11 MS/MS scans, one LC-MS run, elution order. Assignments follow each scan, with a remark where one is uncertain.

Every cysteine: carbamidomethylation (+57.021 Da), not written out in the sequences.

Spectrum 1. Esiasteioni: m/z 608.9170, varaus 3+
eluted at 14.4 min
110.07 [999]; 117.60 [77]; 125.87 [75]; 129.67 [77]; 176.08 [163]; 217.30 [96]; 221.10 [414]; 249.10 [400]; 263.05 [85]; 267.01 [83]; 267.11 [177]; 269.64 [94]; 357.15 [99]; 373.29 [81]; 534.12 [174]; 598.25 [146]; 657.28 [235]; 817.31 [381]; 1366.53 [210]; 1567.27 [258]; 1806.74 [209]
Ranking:
  EHSM[Oxidation]EQLHCAHCNR	tentative
Ion assignments: immonium H (110.07); b2-H2O (249.10); b2 (267.11); y5 (657.28); y6 (817.31)

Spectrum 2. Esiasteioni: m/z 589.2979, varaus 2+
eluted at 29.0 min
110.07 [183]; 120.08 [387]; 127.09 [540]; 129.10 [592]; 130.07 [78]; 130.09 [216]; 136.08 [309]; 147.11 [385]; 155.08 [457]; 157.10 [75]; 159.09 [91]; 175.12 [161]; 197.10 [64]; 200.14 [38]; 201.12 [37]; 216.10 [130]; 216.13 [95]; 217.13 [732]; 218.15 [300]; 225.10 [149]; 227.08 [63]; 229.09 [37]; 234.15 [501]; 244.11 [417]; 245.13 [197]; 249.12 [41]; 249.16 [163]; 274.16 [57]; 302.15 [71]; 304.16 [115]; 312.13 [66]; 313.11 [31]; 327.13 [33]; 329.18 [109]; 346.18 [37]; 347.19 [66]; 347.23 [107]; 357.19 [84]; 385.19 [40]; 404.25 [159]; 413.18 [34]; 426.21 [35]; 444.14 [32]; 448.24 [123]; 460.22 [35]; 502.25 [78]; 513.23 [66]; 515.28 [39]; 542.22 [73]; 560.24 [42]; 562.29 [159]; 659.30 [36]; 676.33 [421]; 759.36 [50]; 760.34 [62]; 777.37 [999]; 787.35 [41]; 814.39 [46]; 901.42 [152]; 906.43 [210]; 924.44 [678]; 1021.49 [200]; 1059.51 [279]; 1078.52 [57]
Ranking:
  VGPFTNNTEAK	confident
Mods: none
Calculated mass: 1176.5775 Da
Mass error: +3.2 ppm
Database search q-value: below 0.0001
Source protein: SPOR domain-containing protein (HMPREF9195_00887, A0AA87NMP4)
Order not fixed by the main ion series: none
Ion assignments: immonium F (120.08); GP-CO internal (127.09); a2 (129.10); y1-NH3 (130.09); y1 (147.11); GP internal (155.08); b2 (157.10); y2-H2O (200.14); y2-NH3 (201.12); TN internal (216.10); PF-CO internal (217.13); y2 (218.15); NN internal (229.09); PF internal (245.13); FT internal (249.12); GPF internal (302.15); y3-H2O (329.18); PFT internal (346.18); y3 (347.19); y4 (448.24); PFTN internal (460.22); y9-H2O++ (502.25); y5 (562.29); y6-NH3 (659.30); y6 (676.33); y7-H2O (759.36); y7 (777.37); b8-NH3 (814.39); y8-H2O (906.43); y8 (924.44); y9 (1021.49); y10 (1078.52)

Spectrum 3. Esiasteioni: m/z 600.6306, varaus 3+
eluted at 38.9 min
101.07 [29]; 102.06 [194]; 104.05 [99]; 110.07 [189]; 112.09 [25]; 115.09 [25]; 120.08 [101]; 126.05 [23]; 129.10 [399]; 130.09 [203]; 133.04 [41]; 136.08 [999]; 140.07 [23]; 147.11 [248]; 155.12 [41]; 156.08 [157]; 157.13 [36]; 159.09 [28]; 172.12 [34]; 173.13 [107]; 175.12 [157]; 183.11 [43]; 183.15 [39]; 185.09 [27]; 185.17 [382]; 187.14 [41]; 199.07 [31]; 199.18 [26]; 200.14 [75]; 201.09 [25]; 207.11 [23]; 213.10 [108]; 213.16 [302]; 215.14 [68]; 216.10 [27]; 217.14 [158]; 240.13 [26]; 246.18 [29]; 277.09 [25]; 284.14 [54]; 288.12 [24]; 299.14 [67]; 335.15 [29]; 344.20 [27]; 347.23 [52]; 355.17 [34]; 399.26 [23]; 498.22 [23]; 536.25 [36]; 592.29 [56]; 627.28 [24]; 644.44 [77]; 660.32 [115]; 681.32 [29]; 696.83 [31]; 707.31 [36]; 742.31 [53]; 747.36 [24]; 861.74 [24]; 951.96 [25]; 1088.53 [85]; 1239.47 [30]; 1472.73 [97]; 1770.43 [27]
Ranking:
  M[Oxidation]EEKYNESEALLTVK	fairly confident
Mods: oxidation on M1
Calculated mass: 1798.8659 Da
Mass error: +2.3 ppm
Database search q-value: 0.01
Source protein: Oligopeptide/dipeptide ABC transporter, ATP-binding protein domain (HMPREF9195_01270, A0AA87NUN2)
Order not fixed by the main ion series: M1-E2, E3-E9, A10-L12
Ion assignments: immonium E (102.06); immonium M (104.05); y1-H2O (129.10); y1-NH3 (130.09); immonium Y (136.08); y1 (147.11); y2 (246.18); b2 (277.09); SEA internal (288.12); y3 (347.23); ALLT internal (399.26); y6 (644.44)

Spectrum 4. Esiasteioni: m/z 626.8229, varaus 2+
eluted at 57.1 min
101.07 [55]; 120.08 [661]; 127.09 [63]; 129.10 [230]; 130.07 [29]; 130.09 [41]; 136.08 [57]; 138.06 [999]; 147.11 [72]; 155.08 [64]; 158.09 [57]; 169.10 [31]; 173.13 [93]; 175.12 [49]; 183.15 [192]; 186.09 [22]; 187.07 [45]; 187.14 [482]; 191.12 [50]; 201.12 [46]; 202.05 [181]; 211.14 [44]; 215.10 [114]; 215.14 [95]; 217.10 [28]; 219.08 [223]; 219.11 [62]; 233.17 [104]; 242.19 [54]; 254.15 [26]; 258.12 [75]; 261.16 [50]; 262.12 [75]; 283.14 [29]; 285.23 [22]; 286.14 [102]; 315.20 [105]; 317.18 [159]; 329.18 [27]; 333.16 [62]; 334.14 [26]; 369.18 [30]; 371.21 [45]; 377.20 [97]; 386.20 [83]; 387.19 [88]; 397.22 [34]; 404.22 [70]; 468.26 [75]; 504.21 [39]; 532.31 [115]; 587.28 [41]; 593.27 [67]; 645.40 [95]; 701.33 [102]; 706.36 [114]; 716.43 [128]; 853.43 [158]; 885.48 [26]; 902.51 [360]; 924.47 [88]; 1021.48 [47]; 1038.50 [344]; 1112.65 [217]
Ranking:
  TINAFLTDMAR	confident
Mods: none
Calculated mass: 1251.6282 Da
Mass error: +2.5 ppm
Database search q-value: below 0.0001
Source protein: Solute-binding protein family 3/N-terminal domain-containing protein (HMPREF9195_01310, A0AA87TET8)
Order not fixed by the main ion series: T1-I2, T7-D8, M9-A10
Ion assignments: immonium F (120.08); y1-NH3 (158.09); y1 (175.12); a2 (187.14); b2 (215.14); b3 (329.18); NAF internal (333.16); y3 (377.20); y5 (593.27); y6 (706.36); y7 (853.43); y8 (924.47); y9-NH3 (1021.48); y9 (1038.50)
Probable co-eluting peptide: AM[Oxidation]VDAFNPIWALKQEK, charge 3, m/z 626.33; its peaks: y1 (147.11); b2 (219.08); y3 (404.22); b5 (504.21); y4 (532.31); y5 (645.40); y6 (716.43); y7 (902.51); y9 (1112.65)

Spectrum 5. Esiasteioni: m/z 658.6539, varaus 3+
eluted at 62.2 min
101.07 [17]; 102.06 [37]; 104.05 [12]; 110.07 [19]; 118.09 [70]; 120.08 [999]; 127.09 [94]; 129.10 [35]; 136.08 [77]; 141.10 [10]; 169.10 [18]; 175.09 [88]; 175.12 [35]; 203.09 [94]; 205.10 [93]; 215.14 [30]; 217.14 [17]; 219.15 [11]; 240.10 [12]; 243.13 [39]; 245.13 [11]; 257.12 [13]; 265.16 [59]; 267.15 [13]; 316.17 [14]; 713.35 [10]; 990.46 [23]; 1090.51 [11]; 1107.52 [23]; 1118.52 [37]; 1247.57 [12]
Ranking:
  AMLEQNYTRPAASEFFV	fairly confident
Mods: none
Calculated mass: 1972.9353 Da
Mass error: +2.3 ppm
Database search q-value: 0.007
Source protein: Ferredoxin (HMPREF9195_00254, A0AA87NU58)
Order not fixed by the main ion series: A1-M2, E4-R9, P10-F15
Ion assignments: immonium Q (101.07); immonium E (102.06); immonium M (104.05); y1 (118.09); immonium F (120.08); immonium Y (136.08); PA-CO internal (141.10); PA internal (169.10); a2 (175.09); b2 (203.09); LE-CO internal (215.14); ML-CO internal (217.14); LE internal (243.13); ML internal (245.13); y2 (265.16); b3 (316.17); b9-NH3 (1090.51); b9 (1107.52)

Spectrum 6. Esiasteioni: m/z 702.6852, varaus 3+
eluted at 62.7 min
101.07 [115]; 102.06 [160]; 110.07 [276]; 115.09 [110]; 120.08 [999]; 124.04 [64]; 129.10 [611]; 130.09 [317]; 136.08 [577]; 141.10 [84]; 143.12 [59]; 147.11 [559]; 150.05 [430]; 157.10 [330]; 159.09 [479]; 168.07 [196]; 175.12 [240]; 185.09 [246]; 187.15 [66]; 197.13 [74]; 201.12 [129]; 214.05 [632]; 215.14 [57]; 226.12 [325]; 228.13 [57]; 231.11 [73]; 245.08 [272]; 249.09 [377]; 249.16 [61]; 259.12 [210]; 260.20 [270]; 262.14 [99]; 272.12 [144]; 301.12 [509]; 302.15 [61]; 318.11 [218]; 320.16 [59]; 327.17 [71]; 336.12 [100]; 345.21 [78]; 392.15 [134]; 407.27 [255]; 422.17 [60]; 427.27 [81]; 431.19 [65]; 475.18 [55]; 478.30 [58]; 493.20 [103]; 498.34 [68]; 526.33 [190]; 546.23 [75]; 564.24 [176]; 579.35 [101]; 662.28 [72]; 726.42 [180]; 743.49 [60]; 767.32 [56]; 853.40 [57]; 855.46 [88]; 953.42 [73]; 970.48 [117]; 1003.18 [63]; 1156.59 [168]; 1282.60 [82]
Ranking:
  KAGVAVPQTWEDFLAACDK	fairly confident
Mods: only the fixed ones
Calculated mass: 2105.0252 Da
Mass error: +4.1 ppm
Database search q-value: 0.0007
Source protein: Probable sugar-binding periplasmic protein (HMPREF9195_00152, A0AA87NSF0)
Order not fixed by the main ion series: K1-A5, P7-L14
Ion assignments: immonium Q (101.07); immonium E (102.06); immonium F (120.08); y1-H2O (129.10); y1-NH3 (130.09); y1 (147.11); immonium W (159.09); AGV internal (228.13); y2 (262.14); PQT internal (327.17); EDF internal (392.15); y3 (422.17); b5 (427.27); y4 (493.20); a6 (498.34); b6 (526.33); y5-H2O (546.23); y5 (564.24)
Probable co-eluting peptide: TM[Oxidation]SVDEFTAFLK, charge 2, m/z 702.84; its peaks: b2 (249.09); y2 (260.20); b3 (336.12); y3 (407.27); y4 (478.30); y5 (579.35); y6 (726.42); y10 (1156.59)

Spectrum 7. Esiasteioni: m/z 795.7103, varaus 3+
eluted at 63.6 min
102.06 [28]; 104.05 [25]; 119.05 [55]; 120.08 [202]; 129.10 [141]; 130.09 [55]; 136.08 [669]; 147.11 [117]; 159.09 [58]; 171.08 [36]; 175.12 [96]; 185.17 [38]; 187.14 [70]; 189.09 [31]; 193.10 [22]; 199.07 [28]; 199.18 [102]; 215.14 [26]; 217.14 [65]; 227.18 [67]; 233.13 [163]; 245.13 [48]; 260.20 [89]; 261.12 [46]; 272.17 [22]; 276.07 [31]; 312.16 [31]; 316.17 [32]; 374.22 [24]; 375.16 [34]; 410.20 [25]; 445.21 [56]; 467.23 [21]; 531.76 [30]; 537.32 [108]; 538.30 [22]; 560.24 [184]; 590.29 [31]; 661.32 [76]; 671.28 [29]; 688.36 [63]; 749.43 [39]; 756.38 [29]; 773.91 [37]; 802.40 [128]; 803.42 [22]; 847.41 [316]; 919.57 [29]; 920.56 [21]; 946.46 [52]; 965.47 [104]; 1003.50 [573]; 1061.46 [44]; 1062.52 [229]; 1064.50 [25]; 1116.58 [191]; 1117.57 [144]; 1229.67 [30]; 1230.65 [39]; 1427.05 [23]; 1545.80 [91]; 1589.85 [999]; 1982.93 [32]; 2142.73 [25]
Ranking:
  LLDCPFAEDVYPYNGGQADLK	fairly confident
Mods: only the fixed ones
Calculated mass: 2384.0995 Da
Mass error: +4.0 ppm
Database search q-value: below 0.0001
Source protein: Peptidase M16C associated domain-containing protein (HMPREF9195_02076, A0AA87TE74)
Order not fixed by the main ion series: D3-D9, V10-Y11, G16-D19
Ion assignments: immonium E (102.06); immonium F (120.08); y1-H2O (129.10); y1-NH3 (130.09); immonium Y (136.08); y1 (147.11); a2 (199.18); b2 (227.18); y2 (260.20); y6++ (316.17); PYN internal (375.16); PFAE internal (445.21); y10++ (531.76); PFAED internal (560.24); y7 (688.36); y8 (802.40); y9 (965.47); b9 (1061.46); y10 (1062.52)

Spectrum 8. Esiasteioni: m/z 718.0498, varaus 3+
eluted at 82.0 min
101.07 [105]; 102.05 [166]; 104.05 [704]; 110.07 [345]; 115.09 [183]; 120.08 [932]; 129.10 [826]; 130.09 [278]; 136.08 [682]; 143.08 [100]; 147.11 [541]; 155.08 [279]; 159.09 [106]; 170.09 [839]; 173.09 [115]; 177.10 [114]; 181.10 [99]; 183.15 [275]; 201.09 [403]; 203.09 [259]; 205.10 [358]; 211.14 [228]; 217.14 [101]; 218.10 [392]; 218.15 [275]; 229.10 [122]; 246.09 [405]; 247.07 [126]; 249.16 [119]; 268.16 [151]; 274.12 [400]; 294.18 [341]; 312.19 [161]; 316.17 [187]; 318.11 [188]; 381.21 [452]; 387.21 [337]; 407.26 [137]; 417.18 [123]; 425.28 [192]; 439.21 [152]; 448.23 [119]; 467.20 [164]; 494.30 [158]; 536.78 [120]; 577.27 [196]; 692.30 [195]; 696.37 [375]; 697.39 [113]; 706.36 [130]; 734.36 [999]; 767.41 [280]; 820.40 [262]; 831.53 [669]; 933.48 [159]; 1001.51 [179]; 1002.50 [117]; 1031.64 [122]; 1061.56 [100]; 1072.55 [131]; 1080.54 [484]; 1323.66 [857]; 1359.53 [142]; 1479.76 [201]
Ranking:
  ANSGHPGLPLGAAELAAMLYAK	fairly confident
Mods: none
Calculated mass: 2151.1147 Da
Mass error: +6.0 ppm
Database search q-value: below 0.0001
Source protein: Transketolase (HMPREF9195_01906, A0AA87TEG7)
Order not fixed by the main ion series: A1-H5, P6-L8, P9-G11, A13-L15, A17-M18
Ion assignments: immonium E (102.05); immonium M (104.05); immonium H (110.07); y1-H2O (129.10); y1-NH3 (130.09); immonium Y (136.08); y1 (147.11); y2 (218.15); PGL internal (268.16); AAM internal (274.12); AML internal (316.17); y3 (381.21); LAAM internal (387.21); a5 (439.21); b5 (467.20); y4 (494.30); b12++ (536.78); y6 (696.37); a8 (706.36); b8 (734.36); y7 (767.41); b11 (1001.51); b12 (1072.55)
Probable co-eluting peptide: NMADMLGVGSVFIKDESWR, charge 3, m/z 719.02; its peaks: b2 (246.09); y4 (577.27); y5 (692.30); y6 (820.40); y7 (933.48); y8 (1080.54); y11 (1323.66); y13 (1479.76)

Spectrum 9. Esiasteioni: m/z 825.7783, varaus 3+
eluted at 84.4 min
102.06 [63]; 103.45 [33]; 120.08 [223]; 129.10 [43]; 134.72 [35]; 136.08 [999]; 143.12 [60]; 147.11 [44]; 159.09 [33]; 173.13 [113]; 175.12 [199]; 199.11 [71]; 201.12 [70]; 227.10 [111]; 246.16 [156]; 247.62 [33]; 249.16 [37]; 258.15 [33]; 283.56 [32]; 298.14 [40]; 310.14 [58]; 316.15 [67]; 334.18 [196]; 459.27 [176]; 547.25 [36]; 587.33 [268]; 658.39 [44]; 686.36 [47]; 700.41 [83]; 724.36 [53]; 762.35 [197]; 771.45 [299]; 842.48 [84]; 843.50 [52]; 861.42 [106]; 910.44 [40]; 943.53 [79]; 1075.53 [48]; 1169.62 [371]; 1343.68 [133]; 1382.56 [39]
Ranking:
  GLYLSAVDSLLSSPETAALQGNLR	fairly confident
Mods: none
Calculated mass: 2474.3017 Da
Mass error: +4.6 ppm
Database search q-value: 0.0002
Source protein: Uncharacterized protein (HMPREF9195_00382, A0AA87TFM0)
Order not fixed by the main ion series: G1-Y3, L4-L11, P14-E15, G21-L23
Ion assignments: immonium E (102.06); immonium Y (136.08); a2 (143.12); LS-CO internal (173.13); y1 (175.12); PE-CO internal (199.11); LS internal (201.12); PE internal (227.10); SAV internal (258.15); DSL-H2O internal (298.14); DSL internal (316.15); b3 (334.18); y4 (459.27); y5 (587.33); y6 (700.41); y7 (771.45); y8 (842.48); y9 (943.53); y11 (1169.62); y13 (1343.68)

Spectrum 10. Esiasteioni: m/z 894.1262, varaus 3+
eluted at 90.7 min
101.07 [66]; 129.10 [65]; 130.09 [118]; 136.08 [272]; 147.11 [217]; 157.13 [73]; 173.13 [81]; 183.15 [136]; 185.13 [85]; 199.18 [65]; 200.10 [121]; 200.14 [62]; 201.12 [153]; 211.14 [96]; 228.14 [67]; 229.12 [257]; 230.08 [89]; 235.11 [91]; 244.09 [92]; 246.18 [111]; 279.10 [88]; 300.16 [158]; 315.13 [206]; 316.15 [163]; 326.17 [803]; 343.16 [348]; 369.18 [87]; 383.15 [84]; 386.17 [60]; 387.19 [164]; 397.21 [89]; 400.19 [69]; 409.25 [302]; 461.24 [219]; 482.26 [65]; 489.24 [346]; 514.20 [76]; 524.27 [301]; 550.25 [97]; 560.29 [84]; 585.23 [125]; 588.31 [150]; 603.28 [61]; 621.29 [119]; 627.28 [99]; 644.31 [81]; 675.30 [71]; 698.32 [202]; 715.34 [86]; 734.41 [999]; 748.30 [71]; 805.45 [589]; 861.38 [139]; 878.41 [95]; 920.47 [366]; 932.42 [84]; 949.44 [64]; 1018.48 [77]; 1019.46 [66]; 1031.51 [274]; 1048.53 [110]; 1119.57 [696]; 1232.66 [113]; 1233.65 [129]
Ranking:
  IDNLGMAYASLDALIAQDAPLDYVK	confident
Mods: none
Calculated mass: 2679.3466 Da
Mass error: +3.8 ppm
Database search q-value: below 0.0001
Source protein: M18 family aminopeptidase (HMPREF9195_01583, A0AA87NQY1)
Order not fixed by the main ion series: I1-D2, L4-M6, S10-L14, P20-L21
Ion assignments: immonium Q (101.07); y1-H2O (129.10); y1-NH3 (130.09); immonium Y (136.08); y1 (147.11); AL-CO internal (157.13); PL-CO internal (183.15); AL internal (185.13); AQ internal (200.10); NL-CO internal (200.14); a2 (201.12); PL internal (211.14); NL internal (228.14); b2 (229.12); DN internal (230.08); AY internal (235.11); QD internal (244.09); y2 (246.18); DY internal (279.10); LDA internal (300.16); AQD internal (315.13); SLD internal (316.15); PLD internal (326.17); b3 (343.16); AQDA internal (386.17); ASLD internal (387.19); DAPL internal (397.21); DNLG internal (400.19); y3 (409.25); PLDY internal (489.24); y4 (524.27); PLDYV internal (588.31); b6-NH3 (627.28); b6 (644.31); b7-NH3 (698.32); b7 (715.34); y6 (734.41); y7 (805.45); b8-NH3 (861.38); b8 (878.41); y8 (920.47); b9-NH3 (932.42); b9 (949.44); b10-H2O (1018.48); y9-NH3 (1031.51); y9 (1048.53); y10 (1119.57); y11 (1232.66)

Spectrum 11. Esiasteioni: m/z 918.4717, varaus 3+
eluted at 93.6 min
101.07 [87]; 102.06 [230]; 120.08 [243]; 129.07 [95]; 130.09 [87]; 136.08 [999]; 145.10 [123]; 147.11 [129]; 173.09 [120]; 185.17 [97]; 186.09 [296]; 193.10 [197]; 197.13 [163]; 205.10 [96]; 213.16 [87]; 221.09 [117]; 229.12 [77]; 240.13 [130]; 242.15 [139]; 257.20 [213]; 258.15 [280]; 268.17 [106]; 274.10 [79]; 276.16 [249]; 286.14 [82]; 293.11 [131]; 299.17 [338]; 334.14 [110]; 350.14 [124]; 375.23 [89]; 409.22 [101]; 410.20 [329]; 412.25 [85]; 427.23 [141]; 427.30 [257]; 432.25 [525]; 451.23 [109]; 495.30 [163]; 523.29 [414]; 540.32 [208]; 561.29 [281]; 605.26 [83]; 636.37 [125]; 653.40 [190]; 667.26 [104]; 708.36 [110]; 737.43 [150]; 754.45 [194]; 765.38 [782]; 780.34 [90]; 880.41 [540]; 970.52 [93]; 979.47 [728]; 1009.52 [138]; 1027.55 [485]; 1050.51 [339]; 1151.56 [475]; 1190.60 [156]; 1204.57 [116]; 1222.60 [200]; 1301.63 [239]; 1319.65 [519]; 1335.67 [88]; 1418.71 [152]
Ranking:
  QIGQILTSEGYEVIATAVDGFEGVEK	confident
Mods: none
Calculated mass: 2752.3807 Da
Mass error: +4.6 ppm
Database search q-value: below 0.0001
Source protein: Chemotaxis protein CheY (HMPREF9195_02113, A0AA87NQ80)
Order not fixed by the main ion series: Q1-I2, S8-E9
Ion assignments: a1 (101.07); immonium E (102.06); immonium F (120.08); y1-NH3 (130.09); immonium Y (136.08); AT-CO internal (145.10); y1 (147.11); AT internal (173.09); VI-CO internal (185.17); GQ internal (186.09); GY-CO internal (193.10); GF internal (205.10); VI internal (213.16); GY internal (221.09); EV internal (229.12); b2 (242.15); y2-H2O (258.15); SEG internal (274.10); y2 (276.16); AVD internal (286.14); YE internal (293.11); b3 (299.17); GFE internal (334.14); EGY internal (350.14); y3 (375.23); b4-H2O (409.22); b4-NH3 (410.20); b4 (427.23); y4 (432.25); b5-NH3 (523.29); b5 (540.32); y5 (561.29); b6-NH3 (636.37); b6 (653.40); y6 (708.36); b7-NH3 (737.43); b7 (754.45); y7 (765.38); y8 (880.41); b9 (970.52); y9 (979.47); b10 (1027.55); y10 (1050.51); y11 (1151.56); b11 (1190.60); y12 (1222.60); b12-H2O (1301.63); b12 (1319.65); y13 (1335.67); b13 (1418.71)

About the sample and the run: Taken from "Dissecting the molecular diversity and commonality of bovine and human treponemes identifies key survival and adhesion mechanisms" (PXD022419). Recorded for this sample: material: cell pellet. The peptides come from proteins digested with trypsin. Instrument | Q Exactive.